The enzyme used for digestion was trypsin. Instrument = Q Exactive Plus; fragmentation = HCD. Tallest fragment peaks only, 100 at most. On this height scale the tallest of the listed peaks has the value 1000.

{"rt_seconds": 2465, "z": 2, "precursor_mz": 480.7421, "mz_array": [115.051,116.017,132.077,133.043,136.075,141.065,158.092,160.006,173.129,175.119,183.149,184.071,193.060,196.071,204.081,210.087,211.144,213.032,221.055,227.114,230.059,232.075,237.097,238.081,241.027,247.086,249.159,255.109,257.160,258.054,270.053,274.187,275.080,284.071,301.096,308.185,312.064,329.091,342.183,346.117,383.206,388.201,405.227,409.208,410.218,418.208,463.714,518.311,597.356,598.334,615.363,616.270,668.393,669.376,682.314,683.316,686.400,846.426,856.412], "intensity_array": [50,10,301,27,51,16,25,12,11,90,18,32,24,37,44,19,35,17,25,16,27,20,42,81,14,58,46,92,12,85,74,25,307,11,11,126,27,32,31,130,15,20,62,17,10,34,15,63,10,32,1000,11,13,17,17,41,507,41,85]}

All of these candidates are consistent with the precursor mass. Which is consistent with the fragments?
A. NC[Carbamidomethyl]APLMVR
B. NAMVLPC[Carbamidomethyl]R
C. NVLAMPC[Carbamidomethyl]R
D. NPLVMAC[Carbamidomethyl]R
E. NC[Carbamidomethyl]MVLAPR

A; NC[Carbamidomethyl]APLMVR.

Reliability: high, 99%
Annotated peaks: 175.119 y(1); 274.187 y(2); 405.227 y(3); 518.311 y(4); 615.363 y(5); 308.185 y(5)^2; 686.400 y(6); 846.426 y(7); 275.080 b(2); 346.117 b(3); 158.092 y(1)-NH3; 257.160 y(2)-NH3; 388.201 y(3)-NH3; 598.334 y(5)-NH3; 669.376 y(6)-NH3; 258.054 b(2)-NH3; 329.091 b(3)-NH3; 247.086 a(2); 183.149 int. PL-CO; 204.081 int. C[Carbamidomethyl]A-CO; 211.144 int. PL; 232.075 int. C[Carbamidomethyl]A; 342.183 int. PLM; 133.043 imm(C(cam))